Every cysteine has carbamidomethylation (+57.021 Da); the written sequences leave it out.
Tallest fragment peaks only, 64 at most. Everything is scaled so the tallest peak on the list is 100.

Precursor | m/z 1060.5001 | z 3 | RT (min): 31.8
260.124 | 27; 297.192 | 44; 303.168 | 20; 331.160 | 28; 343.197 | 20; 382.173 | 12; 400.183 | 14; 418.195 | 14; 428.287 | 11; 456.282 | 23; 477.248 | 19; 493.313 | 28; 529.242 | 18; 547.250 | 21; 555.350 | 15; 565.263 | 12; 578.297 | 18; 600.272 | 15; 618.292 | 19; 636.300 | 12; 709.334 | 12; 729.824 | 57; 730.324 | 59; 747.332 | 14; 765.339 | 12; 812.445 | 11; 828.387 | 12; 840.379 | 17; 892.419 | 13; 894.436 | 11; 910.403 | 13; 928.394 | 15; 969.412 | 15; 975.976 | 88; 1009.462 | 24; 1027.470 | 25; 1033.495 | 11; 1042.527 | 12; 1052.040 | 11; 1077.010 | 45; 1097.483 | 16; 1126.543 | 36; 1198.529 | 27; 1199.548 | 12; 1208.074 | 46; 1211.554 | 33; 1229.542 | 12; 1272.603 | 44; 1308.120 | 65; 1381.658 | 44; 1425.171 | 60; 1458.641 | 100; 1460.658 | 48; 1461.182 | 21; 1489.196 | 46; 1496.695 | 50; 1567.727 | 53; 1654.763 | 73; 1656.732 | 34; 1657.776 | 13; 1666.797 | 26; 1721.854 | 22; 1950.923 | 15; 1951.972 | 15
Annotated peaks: b3 (260.124) | PAK internal (297.192) | a4 (303.168) | b4 (331.160) | b5-18 (400.183) | b5 (418.195) | y4 (477.248) | PAKPV internal (493.313) | b6-18 (547.250) | b6 (565.263) | y5 (578.297) | b7-18 (618.292) | b7 (636.300) | y6 (709.334) | y12^2 (729.824) | y12^2 M+1 (730.324) | b8-18 (747.332) | b8 (765.339) | y7 (840.379) | b9-18 (910.403) | b9 (928.394) | y8 (969.412) | y17^2 (975.976) | b10-18 (1009.462) | b10 (1027.470) | y18^2 (1033.495) | y19^2 (1077.010) | y9 (1097.483) | y20^2 (1126.543) | y10 (1198.529) | y21-17^2 (1199.548) | y21^2 (1208.074) | b12 (1229.542) | y22^2 (1272.603) | y23^2 (1308.120) | y24^2 (1381.658) | y25^2 (1425.171) | y12 (1458.641) | y26^2 (1460.658) | y27^2 (1489.196) | y14 (1654.763) | b17 (1721.854) | y17 (1950.923)
What it could be:
#1 TTGASFAEYVSDPAKPVPYTQEMMTGWSK (probable, 90%)
Elemental formula: C142H211N33O46S2 | Mass error: +4.9 ppm | Intensity explained: 76% | Bonds covered: 20 of 28 | Species: Myxococcus xanthus | Residues whose order the peaks leave open: P13-K15, P16-V17, P18-Y19, G26-K29
Likely interfering peptide: TGLAIVAGEVTTNCYVDIPK (2+, m/z 1061.05): b4 (343.197) | b5 (456.282) | b6 (555.350) | y7 (894.436)

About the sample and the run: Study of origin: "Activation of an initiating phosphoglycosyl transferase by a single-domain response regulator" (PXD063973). Source organism: Myxococcus xanthus DK 1622. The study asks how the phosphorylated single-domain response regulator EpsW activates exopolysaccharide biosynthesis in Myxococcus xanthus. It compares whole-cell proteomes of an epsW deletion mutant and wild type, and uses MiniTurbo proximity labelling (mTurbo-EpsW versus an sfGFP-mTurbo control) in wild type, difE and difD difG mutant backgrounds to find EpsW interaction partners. Recorded for this sample: strain: DK1622 background; material: cells. The peptides result from digestion with trypsin. Mass spectrometer: Orbitrap Exploris 480. Fragmentation method: HCD.